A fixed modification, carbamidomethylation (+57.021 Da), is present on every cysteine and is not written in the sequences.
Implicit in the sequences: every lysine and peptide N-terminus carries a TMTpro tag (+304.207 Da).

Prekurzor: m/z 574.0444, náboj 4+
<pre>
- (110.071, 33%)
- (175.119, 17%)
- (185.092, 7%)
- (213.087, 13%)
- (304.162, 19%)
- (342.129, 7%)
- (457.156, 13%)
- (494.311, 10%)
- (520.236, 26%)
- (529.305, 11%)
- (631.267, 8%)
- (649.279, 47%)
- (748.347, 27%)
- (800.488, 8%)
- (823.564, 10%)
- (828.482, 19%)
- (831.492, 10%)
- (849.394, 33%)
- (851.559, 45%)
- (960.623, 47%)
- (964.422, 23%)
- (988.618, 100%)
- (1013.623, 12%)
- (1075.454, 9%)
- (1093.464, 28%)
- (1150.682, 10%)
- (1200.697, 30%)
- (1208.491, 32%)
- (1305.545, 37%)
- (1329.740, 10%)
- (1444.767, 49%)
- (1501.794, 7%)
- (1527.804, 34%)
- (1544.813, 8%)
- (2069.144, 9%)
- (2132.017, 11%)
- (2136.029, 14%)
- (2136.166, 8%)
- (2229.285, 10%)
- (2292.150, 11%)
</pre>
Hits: {"NKHPDEDTVESEER": 0.99}
Precursor error: +0.3 ppm; Explained intensity: 82%; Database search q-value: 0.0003; Protein: Protein phosphatase 4, regulatory subunit 2 (Ppp4r2, D4A8H5); Residues: 230-243; Observed mass: 2292.148 Da; Order not fixed by the main ion series: N1-K2, S11-E12
Annotated peaks: 110.07 = imm. H, 175.12 = y1+, 185.09 = int(PD-CO), 213.09 = int(PD), 304.16 = y2+, 342.13 = int(PDE), 457.16 = int(PDED), 520.24 = y4+, 631.27 = y5-H2O+, 649.28 = y5+, 748.35 = y6+, 823.56 = a2+, 849.39 = y7+, 851.56 = b2+, 960.62 = a3+, 964.42 = y8+, 988.62 = b3+, 1075.45 = y9-H2O+, 1093.46 = y9+, 1200.70 = b5+, 1208.49 = y10+, 1305.55 = y11+, 1329.74 = b6+, 1444.77 = b7+, 1527.80 = b8-H2O+

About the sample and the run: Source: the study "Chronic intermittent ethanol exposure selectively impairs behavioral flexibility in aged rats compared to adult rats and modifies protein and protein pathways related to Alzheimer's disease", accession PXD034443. Source organism: Rattus norvegicus. The sample: material: hippocampus; time: aged (70 weeks old at start); tmt mix: ethanol gavage and water gavage rats; fraction: 15. For digestion, trypsin was used. What were the spectra measured on? Q Exactive HF.